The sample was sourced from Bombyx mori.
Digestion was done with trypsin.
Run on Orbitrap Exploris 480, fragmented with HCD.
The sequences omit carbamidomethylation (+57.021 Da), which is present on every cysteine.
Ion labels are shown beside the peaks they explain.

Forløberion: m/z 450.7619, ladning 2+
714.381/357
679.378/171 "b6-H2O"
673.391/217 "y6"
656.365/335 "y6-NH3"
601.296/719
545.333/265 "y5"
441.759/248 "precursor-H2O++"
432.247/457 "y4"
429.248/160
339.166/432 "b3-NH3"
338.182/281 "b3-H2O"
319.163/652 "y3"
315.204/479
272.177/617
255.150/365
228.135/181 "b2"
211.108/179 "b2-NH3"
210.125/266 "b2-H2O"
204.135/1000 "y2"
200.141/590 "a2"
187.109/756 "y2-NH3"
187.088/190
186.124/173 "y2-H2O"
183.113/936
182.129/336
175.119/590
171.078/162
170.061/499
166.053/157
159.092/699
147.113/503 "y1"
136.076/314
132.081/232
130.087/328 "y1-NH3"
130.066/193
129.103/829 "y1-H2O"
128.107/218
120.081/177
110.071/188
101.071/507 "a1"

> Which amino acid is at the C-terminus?
Lysine, i.e. K.

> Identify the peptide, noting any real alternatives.
QVQIIDGK (99%)
Probable second peptide in the scan: WIGDNPAK (2+), giving y3 315.204, y4 429.248, y6 601.296, y7 714.381